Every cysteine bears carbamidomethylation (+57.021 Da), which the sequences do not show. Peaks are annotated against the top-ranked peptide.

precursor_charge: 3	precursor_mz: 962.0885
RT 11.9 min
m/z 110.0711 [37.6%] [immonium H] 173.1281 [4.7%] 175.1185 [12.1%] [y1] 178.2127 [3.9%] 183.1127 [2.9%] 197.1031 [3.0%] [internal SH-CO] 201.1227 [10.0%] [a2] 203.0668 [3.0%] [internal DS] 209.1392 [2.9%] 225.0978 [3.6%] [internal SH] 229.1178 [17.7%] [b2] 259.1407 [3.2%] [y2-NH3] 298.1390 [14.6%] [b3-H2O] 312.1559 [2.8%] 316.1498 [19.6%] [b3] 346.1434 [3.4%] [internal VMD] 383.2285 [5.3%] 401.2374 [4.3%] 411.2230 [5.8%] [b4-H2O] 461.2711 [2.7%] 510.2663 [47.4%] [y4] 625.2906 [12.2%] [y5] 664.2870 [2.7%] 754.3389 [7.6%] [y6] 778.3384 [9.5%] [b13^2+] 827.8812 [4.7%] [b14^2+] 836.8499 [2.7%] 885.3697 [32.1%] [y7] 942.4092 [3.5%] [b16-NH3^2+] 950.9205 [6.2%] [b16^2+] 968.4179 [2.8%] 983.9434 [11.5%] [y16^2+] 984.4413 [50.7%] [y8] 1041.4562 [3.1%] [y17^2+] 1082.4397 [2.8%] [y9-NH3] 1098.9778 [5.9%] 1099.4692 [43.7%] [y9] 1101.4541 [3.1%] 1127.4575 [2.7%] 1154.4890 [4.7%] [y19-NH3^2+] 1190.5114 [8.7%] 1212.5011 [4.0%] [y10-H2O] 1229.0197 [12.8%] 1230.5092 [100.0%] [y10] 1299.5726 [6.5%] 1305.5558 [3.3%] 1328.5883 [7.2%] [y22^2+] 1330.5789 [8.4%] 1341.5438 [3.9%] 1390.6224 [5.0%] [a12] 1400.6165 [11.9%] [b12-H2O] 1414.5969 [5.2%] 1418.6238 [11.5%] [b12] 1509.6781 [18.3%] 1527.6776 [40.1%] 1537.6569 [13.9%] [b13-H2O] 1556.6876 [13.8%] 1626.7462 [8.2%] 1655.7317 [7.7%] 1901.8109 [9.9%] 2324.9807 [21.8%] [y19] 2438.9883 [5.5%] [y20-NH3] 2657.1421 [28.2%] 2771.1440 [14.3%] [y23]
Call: IDSLMENDREQSHVMDVMEDSFTR
Assignment confidence: 99%
Theoretical neutral mass: 2883.2473 Da | Precursor mass error: -1.3 ppm | Matched intensity: 72% | Backbone bonds with an ion: 16 of 23 | Residues whose order the peaks leave open: L4-M5, E6-N7, R9-S12, S21-T23

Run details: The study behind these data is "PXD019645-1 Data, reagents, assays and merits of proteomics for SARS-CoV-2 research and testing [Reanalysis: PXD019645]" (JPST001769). Proteolytic enzyme: trypsin. Data were collected on Orbitrap Fusion Lumos.